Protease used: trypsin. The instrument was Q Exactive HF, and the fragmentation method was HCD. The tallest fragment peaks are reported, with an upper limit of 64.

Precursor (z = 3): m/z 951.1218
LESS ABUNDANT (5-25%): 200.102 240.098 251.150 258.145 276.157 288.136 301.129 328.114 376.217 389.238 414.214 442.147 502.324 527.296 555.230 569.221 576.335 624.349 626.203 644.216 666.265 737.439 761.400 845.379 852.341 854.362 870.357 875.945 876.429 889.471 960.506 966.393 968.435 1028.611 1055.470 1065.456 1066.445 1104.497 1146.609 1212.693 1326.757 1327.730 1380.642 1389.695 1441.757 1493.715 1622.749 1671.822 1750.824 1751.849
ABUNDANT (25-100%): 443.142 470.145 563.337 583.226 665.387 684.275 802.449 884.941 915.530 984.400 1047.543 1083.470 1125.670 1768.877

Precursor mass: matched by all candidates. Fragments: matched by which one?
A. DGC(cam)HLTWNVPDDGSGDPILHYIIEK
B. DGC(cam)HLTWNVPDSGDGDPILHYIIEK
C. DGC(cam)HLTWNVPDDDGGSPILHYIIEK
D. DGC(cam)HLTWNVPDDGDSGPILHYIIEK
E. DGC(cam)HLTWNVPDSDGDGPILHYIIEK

DGC(cam)HLTWNVPDDDGGSPILHYIIEK, listed as C.

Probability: 99%
Peak identities: 251.150 [internal HL], 258.145 [y2-H2O], 276.157 [y2], 288.136 [internal TW], 301.129 [internal WN], 328.114 [internal PDD], 389.238 [y3], 414.214 [internal LHY], 442.147 [a4], 443.142 [internal PDDD], 470.145 [b4], 502.324 [y4], 527.296 [internal ILHY], 555.230 [a5], 563.337 [y9++], 583.226 [b5], 624.349 [internal PILHY], 665.387 [y5], 666.265 [b6-H2O], 684.275 [b6], 737.439 [internal PILHYI], 802.449 [y6], 852.341 [b7-H2O], 870.357 [b7], 875.945 [y16-H2O++], 876.429 [y16-NH3++], 884.941 [y16++], 915.530 [y7], 966.393 [b8-H2O], 984.400 [b8], 1028.611 [y8], 1055.470 [a9], 1065.456 [b9-H2O], 1066.445 [b9-NH3], 1083.470 [b9], 1125.670 [y9], 1212.693 [y10], 1326.757 [y12], 1441.757 [y13], 1671.822 [y15], 1751.849 [y16-NH3], 1768.877 [y16]
Looks chimeric with: QAEQELADAHEQLNEVSAQNASISAAK, charge 3, m/z 951.46; its peaks: 200.102 [b2], 376.217 [y4], 576.335 [y6], 889.471 [y9], 960.506 [y10], 1047.543 [y11], 1146.609 [y12], 1389.695 [y14]